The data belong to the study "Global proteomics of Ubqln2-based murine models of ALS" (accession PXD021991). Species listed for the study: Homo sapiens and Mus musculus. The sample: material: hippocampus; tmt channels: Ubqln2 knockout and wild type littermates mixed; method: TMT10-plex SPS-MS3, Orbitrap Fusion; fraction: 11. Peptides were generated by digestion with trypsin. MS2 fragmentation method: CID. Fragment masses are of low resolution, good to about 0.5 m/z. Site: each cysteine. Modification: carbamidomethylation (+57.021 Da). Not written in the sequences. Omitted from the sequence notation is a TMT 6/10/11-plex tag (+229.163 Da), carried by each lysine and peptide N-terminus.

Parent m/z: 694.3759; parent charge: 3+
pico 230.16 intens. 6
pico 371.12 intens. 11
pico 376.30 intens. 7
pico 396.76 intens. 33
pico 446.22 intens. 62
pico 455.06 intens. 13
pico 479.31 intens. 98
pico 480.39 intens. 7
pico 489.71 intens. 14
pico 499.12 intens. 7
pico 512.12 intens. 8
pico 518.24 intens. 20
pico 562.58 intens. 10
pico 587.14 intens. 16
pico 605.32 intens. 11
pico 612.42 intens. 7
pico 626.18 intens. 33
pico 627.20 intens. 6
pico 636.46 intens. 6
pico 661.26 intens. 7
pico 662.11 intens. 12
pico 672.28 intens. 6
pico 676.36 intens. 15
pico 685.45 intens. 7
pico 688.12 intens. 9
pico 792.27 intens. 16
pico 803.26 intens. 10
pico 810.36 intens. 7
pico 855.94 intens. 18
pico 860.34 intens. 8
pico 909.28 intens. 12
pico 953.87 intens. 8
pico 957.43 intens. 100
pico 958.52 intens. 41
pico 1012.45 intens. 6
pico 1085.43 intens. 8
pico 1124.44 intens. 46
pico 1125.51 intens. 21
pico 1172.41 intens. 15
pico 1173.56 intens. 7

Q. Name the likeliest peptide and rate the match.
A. GPQNPSVSGAPGPTPHPVR
ID confidence: near certain

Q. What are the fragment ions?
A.
y3 +PVR	371.12
y5 +PH	605.32
y7 +PT	803.26
y8 +G	860.34
y9 +P	957.43
y9++	479.31
y11 +GA	1085.43
y12 +S	1172.41
y13++ +V	636.46
b3 +GPQ	512.12
b4 +N	626.18
b6 +PS	810.36
b7 +V	909.28
b7++	455.06
b10 +SGA	1124.44
b10++	562.58
b16++	855.94
b18++ +PV	953.87
b6-H2O	792.27
y12++ or y5-H2O	587.14
y9 13C	958.52
b10 13C	1125.51
y12 13C	1173.56

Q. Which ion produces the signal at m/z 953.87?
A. m/z 953.87, ion b18++, the first 18 residues (GPQNPSVSGAPGPTPHPV), charge 2+.

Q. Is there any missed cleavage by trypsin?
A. Zero missed sites.

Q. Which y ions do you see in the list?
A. y3, y5, y7, y8, y9, y11, y12 and y13.

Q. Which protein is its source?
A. Fibroblast growth factor receptor substrate 3 (Frs3, Q91WJ0, Mus musculus), residues 432 to 450.